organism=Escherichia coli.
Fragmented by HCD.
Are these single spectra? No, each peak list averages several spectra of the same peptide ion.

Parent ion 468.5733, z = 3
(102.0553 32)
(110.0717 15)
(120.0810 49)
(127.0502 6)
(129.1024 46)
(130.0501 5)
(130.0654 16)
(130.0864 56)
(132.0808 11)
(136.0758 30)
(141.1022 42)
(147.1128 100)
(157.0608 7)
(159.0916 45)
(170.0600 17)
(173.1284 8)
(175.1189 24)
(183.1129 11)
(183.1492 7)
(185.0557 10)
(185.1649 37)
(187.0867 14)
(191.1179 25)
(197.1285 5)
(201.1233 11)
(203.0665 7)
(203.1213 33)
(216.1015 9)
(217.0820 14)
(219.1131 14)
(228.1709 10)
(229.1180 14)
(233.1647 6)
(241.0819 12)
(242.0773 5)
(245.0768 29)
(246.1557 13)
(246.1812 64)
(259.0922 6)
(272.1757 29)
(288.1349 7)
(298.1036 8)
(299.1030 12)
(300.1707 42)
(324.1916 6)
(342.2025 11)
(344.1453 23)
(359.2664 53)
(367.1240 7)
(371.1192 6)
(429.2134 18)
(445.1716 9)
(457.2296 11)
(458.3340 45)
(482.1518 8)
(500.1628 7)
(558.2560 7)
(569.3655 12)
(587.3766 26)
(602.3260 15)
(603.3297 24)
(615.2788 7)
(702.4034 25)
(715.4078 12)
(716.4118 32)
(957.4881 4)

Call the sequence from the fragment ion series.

Given a precursor m/z of 468.5733 and a charge of 3+, the neutral mass equals 1402.698 Da.

Starting from water plus a proton (19.018), the y series reads from the C-terminus:
y1 147.1128: +128.0950 = K
y2 246.1812: +99.0684 = V
y3 359.2664: +113.0852 = L/I
y4 458.3340: +99.0676 = V
y5 587.3766: +129.0426 = E
y6 702.4034: +115.0268 = D
Final y -> MH+: 701.30 = a gap that this step does not resolve

b series, reading in from the N-terminus, initial value a proton (1.007):
b2 300.1707: +299.1634 = a gap (could be L/I + W, in either order)
b3 429.2134: +129.0427 = E
b4 558.2560: +129.0426 = E
b5 615.2788: +57.0228 = G

Across the two ladders, b 615.2788 to the complement of y 702.4034: 87.03 = S

Partial sequence: <299.1634>EEGSDEVLVK. Any L could be I.

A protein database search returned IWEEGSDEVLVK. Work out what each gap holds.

299.1634: IW, 299.163 by calculation
The whole peptide comes to 1402.698 Da, against 1402.698 measured.

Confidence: confident, 99%
Fragment assignments: 147.1128: y1; 246.1812: y2; 359.2664: y3; 458.3340: y4; 587.3766: y5; 702.4034: y6; 300.1707: b2; 429.2134: b3; 558.2560: b4; 615.2788: b5; 129.1024: y1-H2O; 130.0864: y1-NH3; 228.1709: y2-H2O; 569.3655: y5-H2O; 957.4881: y9-H2O; 272.1757: a2; 324.1916: int(EVL-H2O); 342.2025: int(EVL); 344.1453: int(DEV); 445.1716: int(WEE); 457.2296: int(DEVL); 102.0553: Imm-E; 159.0916: Imm-W